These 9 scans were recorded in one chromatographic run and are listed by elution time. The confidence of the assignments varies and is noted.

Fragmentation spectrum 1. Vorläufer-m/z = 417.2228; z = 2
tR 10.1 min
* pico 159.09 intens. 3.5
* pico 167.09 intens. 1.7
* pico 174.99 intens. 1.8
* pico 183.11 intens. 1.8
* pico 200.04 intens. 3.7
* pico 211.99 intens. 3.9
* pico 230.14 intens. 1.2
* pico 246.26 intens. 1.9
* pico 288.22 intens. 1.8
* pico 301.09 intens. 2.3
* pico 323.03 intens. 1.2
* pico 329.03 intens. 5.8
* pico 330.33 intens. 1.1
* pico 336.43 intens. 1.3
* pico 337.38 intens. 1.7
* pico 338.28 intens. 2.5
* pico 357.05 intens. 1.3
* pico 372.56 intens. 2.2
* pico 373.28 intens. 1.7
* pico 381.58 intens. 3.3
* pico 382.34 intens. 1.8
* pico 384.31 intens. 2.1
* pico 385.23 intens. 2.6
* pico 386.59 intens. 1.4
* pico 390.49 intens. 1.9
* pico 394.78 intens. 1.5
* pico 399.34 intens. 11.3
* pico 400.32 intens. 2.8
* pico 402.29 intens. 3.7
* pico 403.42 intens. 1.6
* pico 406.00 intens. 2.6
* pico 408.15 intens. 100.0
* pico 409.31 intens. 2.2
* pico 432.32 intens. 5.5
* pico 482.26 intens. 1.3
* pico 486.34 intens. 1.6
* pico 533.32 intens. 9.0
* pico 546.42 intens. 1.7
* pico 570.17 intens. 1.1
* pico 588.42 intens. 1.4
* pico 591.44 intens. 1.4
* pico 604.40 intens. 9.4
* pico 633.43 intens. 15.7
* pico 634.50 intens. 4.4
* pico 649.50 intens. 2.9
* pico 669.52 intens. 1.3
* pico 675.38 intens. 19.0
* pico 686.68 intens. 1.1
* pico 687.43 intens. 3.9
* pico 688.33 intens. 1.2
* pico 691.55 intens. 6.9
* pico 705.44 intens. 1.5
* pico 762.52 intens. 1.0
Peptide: ASAATGEVK
Certainty: 0.99
Precursor error: +2.4 ppm
Peak annotations: y4 (432.32), y5 (533.32), y6 (604.40), y7 (675.38), y7 2+ (338.28), b2 (159.09), b4 (301.09), b5 (402.29), b8 (687.43), b5-H2O (384.31), b5-NH3 (385.23), parent-H2O 2+ (408.15), b8 13C (688.33)

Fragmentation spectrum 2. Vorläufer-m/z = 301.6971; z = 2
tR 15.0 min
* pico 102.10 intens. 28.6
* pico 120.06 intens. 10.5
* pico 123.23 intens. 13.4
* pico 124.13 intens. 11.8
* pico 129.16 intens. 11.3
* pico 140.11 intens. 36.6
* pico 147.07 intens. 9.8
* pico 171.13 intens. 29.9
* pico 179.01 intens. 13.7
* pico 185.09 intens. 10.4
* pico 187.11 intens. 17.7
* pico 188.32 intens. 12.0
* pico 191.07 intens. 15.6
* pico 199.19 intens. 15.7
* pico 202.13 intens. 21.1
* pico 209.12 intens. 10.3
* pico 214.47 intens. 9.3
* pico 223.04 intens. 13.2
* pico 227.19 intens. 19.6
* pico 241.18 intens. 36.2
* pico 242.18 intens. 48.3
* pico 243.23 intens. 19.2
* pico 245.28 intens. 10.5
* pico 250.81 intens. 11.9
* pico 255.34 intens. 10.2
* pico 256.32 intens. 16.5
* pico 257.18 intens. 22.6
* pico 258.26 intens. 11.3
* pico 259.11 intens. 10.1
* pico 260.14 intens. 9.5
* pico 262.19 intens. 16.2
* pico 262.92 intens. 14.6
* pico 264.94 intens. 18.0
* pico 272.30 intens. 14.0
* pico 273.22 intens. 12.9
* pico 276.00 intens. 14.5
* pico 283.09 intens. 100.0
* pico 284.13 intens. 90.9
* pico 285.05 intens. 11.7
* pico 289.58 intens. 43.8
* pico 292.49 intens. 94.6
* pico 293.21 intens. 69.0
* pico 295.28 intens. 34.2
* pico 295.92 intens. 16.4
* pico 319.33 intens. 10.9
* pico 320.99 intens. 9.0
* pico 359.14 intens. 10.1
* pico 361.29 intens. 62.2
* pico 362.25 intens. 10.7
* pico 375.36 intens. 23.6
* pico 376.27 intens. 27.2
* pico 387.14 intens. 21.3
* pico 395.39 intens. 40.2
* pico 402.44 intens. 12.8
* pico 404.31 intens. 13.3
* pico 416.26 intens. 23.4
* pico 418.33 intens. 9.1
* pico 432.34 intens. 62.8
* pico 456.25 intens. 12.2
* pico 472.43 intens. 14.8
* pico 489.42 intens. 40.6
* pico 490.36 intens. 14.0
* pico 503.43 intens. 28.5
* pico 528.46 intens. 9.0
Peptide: unknown

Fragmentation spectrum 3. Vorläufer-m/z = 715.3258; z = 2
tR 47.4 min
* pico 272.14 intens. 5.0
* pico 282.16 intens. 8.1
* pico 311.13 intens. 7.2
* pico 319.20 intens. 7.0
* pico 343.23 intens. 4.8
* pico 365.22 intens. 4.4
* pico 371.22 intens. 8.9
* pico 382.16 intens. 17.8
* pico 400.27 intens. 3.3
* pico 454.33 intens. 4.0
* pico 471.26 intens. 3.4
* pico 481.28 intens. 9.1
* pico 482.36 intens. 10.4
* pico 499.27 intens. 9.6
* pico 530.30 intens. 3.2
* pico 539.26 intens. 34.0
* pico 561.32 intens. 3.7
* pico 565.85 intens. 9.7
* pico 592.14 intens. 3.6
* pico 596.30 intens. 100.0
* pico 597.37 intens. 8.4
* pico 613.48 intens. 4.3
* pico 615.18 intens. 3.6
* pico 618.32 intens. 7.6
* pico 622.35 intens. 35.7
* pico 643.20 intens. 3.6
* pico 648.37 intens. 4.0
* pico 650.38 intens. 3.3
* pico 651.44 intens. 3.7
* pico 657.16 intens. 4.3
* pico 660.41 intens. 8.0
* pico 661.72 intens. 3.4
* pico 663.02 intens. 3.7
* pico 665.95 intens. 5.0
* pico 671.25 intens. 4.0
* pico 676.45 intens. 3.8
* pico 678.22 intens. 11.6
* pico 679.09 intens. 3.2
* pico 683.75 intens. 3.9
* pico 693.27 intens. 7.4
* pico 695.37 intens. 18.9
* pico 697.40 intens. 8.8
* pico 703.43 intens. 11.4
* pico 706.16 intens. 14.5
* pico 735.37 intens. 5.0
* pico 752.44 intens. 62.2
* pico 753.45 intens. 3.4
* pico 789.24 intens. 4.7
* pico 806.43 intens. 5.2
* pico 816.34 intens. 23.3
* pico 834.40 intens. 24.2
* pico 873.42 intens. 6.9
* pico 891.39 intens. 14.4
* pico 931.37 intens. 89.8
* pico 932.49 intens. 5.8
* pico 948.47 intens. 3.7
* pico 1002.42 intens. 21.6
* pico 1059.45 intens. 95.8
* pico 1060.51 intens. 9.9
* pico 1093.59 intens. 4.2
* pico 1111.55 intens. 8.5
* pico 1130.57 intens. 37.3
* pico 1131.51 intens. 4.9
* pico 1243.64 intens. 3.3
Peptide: unassigned

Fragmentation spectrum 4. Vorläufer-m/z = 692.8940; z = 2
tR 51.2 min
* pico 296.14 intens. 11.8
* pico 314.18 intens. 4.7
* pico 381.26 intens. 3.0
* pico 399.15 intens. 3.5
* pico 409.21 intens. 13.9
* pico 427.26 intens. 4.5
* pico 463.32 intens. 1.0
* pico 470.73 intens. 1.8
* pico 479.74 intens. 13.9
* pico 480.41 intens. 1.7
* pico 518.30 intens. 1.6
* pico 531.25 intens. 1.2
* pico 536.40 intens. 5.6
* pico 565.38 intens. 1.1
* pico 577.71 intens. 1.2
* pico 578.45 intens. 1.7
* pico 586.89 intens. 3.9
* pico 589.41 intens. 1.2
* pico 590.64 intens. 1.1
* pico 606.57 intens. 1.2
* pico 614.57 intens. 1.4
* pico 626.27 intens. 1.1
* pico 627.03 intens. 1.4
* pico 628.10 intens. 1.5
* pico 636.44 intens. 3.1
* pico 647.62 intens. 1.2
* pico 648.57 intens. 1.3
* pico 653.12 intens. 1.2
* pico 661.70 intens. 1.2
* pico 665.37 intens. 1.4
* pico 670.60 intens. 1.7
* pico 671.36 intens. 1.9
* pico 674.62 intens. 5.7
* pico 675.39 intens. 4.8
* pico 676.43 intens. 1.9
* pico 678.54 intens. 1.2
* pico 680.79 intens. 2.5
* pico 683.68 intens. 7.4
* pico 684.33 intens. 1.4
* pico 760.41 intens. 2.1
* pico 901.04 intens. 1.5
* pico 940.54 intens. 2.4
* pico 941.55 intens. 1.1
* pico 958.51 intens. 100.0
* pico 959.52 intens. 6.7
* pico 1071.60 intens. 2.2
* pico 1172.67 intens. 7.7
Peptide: not identified

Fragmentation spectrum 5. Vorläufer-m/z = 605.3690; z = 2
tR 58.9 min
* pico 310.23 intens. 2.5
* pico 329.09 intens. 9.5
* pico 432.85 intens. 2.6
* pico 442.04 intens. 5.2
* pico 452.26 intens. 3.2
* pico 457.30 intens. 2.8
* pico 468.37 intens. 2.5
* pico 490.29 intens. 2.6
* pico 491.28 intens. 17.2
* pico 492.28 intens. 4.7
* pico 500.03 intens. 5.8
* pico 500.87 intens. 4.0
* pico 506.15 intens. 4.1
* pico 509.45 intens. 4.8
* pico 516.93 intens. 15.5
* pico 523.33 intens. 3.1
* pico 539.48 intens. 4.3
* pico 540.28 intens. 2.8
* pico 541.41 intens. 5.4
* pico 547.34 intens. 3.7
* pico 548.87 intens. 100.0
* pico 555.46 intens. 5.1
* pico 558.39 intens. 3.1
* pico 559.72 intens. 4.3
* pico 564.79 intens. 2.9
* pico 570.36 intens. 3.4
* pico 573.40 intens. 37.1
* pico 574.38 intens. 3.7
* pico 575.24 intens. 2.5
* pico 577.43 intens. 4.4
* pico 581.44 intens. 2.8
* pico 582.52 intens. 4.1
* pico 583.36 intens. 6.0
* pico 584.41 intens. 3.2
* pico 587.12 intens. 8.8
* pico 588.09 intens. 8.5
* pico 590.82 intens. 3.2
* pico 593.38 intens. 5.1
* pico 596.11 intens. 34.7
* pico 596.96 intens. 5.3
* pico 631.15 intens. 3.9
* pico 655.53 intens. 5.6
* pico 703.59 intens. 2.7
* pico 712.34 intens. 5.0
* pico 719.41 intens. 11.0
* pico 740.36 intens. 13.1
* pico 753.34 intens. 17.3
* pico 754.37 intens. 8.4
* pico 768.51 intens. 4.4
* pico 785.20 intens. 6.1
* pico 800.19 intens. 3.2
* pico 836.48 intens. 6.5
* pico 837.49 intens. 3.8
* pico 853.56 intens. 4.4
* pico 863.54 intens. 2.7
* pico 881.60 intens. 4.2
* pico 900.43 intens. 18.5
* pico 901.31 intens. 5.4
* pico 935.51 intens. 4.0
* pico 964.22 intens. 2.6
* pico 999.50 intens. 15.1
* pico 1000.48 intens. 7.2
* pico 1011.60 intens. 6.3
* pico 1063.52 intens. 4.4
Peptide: VVGTLGQILGPR
Certainty: 0.80
Runners-up: other (0.20)
Peak annotations: y3 (329.09), y7 (740.36), y10 (1011.60), b8 (768.51), b9 (881.60), y8-NH3 (836.48), b5-H2O (452.26), b9-H2O (863.54), parent-H2O 2+ (596.11), y8-NH3 13C (837.49)

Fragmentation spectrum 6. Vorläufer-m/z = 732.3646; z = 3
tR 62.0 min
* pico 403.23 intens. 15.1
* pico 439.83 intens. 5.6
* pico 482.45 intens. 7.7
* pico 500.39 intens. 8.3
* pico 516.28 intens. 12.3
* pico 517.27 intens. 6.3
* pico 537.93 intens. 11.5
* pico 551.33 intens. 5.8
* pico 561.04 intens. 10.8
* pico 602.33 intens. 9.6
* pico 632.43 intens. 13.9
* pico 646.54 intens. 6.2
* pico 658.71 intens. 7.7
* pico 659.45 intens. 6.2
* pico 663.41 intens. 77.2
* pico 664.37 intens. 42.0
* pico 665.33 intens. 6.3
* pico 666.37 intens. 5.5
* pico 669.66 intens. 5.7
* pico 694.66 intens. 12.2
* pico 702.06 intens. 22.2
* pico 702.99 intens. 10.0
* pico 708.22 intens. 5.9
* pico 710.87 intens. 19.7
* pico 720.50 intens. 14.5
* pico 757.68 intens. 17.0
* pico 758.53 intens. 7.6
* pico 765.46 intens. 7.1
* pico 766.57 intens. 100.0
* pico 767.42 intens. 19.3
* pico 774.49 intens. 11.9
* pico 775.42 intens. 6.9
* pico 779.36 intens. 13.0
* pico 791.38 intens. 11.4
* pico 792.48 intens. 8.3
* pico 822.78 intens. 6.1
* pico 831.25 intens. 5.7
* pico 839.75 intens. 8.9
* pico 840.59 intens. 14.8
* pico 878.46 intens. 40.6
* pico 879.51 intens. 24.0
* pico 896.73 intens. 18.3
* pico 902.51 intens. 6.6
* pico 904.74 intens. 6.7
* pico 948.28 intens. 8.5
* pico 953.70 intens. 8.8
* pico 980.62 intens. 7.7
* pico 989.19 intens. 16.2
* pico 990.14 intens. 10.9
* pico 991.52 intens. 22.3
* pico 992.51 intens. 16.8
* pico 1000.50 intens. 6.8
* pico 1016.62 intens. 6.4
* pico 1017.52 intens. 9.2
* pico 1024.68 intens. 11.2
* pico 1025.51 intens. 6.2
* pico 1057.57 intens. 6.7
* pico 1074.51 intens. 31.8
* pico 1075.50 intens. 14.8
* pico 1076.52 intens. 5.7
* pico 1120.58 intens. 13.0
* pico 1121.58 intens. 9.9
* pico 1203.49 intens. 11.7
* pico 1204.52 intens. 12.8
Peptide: no peptide assigned

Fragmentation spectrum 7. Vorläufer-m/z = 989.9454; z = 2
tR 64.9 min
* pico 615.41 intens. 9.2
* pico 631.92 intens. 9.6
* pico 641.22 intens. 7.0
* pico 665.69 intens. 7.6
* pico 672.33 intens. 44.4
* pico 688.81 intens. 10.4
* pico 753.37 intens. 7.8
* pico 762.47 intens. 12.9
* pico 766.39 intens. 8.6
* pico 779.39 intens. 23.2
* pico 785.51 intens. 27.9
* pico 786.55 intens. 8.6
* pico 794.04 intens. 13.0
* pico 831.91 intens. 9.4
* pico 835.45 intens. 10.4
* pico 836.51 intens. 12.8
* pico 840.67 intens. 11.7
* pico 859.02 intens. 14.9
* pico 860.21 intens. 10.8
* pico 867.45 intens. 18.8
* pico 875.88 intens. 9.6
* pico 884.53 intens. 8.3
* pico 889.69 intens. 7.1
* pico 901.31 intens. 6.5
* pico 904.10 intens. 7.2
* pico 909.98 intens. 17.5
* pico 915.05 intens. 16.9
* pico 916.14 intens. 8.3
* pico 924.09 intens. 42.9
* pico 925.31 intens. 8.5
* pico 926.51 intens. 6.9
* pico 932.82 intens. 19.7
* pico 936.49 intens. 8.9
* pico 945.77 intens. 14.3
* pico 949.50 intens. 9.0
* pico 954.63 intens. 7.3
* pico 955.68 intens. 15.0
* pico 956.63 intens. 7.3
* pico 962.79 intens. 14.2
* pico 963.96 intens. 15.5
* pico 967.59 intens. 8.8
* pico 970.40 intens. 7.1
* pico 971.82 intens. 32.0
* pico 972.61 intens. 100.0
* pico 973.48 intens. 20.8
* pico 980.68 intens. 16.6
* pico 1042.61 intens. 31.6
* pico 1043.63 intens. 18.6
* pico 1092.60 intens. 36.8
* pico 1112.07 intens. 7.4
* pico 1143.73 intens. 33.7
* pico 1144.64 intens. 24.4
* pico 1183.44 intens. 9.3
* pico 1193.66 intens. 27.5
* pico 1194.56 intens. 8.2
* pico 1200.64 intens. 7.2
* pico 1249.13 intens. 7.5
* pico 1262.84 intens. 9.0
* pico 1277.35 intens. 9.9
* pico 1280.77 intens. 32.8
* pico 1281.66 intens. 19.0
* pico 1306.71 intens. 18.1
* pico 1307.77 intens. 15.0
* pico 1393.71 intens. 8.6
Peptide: no peptide assigned

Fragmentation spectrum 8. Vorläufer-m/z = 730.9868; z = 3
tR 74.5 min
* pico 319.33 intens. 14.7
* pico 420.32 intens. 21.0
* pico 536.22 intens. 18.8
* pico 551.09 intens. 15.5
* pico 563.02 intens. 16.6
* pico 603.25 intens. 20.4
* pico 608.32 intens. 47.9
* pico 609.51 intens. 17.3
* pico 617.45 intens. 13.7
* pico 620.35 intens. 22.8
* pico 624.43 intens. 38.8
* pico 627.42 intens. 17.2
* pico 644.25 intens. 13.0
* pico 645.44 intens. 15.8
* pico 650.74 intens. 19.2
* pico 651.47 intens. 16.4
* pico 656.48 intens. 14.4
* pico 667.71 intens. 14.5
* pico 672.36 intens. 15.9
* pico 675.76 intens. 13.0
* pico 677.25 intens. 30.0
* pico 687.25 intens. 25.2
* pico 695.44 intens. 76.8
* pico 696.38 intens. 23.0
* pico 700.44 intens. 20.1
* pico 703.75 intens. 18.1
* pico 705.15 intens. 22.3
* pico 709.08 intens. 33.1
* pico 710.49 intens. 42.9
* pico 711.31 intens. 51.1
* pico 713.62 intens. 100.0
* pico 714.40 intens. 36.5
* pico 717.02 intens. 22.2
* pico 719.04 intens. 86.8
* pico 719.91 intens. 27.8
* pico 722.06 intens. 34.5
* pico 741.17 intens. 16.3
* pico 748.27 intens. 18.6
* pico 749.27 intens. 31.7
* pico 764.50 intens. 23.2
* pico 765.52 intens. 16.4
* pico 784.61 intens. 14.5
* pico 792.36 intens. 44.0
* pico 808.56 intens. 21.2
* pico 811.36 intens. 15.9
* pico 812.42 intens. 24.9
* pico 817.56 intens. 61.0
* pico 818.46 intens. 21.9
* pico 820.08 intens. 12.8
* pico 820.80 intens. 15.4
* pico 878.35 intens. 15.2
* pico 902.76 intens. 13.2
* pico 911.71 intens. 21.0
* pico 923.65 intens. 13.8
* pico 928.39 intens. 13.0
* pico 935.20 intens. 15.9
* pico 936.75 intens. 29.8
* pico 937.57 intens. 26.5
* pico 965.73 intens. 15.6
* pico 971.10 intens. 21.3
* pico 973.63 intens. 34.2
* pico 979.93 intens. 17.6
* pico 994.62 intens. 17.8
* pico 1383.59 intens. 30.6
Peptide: TMGM[Oxidation]VDIFNGDADLSGMTGSR
Certainty: 0.80
Runners-up: TM[Oxidation]GMVDIFNGDADLSGMTGSR (0.20)
Peak annotations for the first candidate: y3 (319.33), y4 (420.32), y5 (551.09), y6 (608.32), y7 (695.44), y8 (808.56), y9 (923.65), y10 (994.62), y17 2+ (878.35), y19 2+ (979.93), b5 (536.22), b6 (651.47), b7 (764.50), b13 (1383.59), b14 2+ (749.27), b15 2+ (792.36), b16 2+ (820.80), b19 2+ (965.73), y6 13C (609.51), y7 13C (696.38)

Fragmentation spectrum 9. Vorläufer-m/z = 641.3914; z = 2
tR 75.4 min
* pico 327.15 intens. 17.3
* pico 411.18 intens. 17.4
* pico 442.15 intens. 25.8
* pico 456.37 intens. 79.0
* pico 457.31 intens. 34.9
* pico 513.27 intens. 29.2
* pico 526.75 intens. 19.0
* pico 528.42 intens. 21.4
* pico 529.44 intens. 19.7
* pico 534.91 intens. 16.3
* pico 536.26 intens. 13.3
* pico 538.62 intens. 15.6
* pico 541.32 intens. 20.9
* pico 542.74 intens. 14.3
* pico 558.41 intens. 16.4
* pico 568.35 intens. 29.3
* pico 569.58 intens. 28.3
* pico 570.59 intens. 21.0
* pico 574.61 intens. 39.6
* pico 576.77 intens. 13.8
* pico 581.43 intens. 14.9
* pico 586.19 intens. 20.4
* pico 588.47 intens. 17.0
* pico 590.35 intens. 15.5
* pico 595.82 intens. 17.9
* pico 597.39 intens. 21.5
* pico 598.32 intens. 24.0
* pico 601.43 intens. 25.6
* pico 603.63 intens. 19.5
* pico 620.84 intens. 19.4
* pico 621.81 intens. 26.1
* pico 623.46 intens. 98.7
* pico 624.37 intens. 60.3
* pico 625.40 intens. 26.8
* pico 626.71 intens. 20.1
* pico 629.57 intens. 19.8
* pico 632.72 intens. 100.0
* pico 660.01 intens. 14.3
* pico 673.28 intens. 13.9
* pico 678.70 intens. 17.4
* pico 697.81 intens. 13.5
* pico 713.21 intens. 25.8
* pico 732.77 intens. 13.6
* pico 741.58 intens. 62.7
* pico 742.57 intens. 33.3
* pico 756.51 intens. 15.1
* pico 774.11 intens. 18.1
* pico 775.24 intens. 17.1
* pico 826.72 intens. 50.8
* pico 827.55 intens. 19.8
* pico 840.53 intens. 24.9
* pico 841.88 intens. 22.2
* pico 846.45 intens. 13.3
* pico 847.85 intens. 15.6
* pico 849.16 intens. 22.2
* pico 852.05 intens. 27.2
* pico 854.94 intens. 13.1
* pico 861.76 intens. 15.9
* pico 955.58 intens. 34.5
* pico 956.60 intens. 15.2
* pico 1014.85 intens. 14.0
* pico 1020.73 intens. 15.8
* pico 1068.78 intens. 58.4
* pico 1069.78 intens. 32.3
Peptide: NVLDVTAIPVLK
Certainty: 0.99
Precursor error: -1.7 ppm
Peak annotations: y4 (456.37), y7 (741.58), y8 (840.53), y9 (955.58), y10 (1068.78), y10 2+ (534.91), b3 (327.15), b4 (442.15), b5 (541.32), b8 (826.72), a5 (513.27), parent-H2O 2+ (632.72), y7 13C (742.57), b8 13C (827.55), y9 13C (956.60), y10 13C (1069.78)

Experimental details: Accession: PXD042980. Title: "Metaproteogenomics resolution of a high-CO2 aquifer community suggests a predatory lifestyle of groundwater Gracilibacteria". Filter protein extraction (SDS, sonication, TCA precipitation), SDS-PAGE with ten gel slices per lane, in-gel trypsin digestion; C18 nanoLC (82 min gradient) on LTQ Orbitrap Elite, CID top 20 DDA. Peptides were produced with trypsin as the protease. The peptide ions were fragmented by CID; the mass spectrometer was LTQ Orbitrap Elite. Fragments were measured at unit resolution, so match them within 0.5 m/z.